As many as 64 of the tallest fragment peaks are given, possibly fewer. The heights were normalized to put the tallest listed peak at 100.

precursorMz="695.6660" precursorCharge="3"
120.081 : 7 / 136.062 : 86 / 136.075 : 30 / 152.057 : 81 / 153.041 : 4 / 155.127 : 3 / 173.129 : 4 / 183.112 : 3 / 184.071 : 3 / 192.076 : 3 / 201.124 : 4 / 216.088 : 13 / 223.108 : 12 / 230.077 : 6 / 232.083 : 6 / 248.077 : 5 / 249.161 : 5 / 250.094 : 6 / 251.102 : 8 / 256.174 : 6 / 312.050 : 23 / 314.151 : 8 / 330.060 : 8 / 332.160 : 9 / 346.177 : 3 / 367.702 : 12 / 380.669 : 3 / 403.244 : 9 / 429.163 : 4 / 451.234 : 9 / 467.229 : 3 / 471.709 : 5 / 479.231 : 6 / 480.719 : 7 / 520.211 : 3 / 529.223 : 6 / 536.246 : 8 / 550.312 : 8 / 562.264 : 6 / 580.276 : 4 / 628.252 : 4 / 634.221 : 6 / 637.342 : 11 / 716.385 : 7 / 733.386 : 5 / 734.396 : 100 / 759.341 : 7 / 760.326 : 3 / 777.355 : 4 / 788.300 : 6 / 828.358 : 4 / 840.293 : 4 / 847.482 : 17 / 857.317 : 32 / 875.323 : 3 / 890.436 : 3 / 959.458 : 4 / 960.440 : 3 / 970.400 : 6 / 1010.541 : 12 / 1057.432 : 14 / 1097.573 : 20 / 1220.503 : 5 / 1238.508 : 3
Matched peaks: 155.13 [y1 +K[Label:13C(6)15N(2)]]; 256.17 [y2 +T]; 403.24 [y3 +F]; 550.31 [y4 +F]; 637.34 [y5 +S]; 734.40 [y6 +P]; 367.70 [y6^2+]; 847.48 [y7 +L]; 1010.54 [y8 +Y]; 1097.57 [y9 +S]; 230.08 [b2 +ND]; 467.23 [b4 +AR[Label:13C(6)15N(4)]]; 634.22 [b5 +S[Phospho]]; 788.30 [b7 +PG]; 875.32 [b8 +S]; 1238.51 [b11 +ISY]; 716.39 [y6-H2O]; 536.25 [b5-H3PO4]; 777.36 [b8-H3PO4]; 857.32 [b8-H2O]; 429.16 [b8-H2O^2+]; 890.44 [b9-H3PO4]; 970.40 [b9-H2O]; 1057.43 [b10-H2O]; 529.22 [b10-H2O^2+]; 1220.50 [b11-H2O]; 759.34 [b14-H2O^2+]; 173.13 [internal SI-CO]; 183.11 [internal SI-H2O]; 201.12 [internal SI]; 223.11 [internal SY-CO]; 251.10 [internal SY]; 314.15 [internal PSF-H2O]; 332.16 [internal PSF]; 479.23 [internal PSFF]; 580.28 [internal PSFFT]; 136.08 [imm Y]
What it could be:
#1 NDAR[Label:13C(6)15N(4)]S[Phospho]PGSISYLPSFFTK[Label:13C(6)15N(2)] (secure)
Calculated mass: 2083.9735 Da
Cleavages seen: 14 of 17
Source protein: Nuclear receptor corepressor 1 (NCOR1, O75376)
Organism: Homo sapiens
Neutral mass: 2083.976 Da
Order not shown by the fragments: N1-D2, A3-R4, P6-G7

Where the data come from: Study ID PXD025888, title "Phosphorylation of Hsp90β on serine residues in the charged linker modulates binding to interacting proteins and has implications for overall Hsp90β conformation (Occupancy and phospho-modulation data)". The sample was taken from Homo sapiens. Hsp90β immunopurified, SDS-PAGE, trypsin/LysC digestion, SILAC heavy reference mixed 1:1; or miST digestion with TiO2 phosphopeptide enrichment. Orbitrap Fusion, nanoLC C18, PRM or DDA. The instrument was Orbitrap Fusion.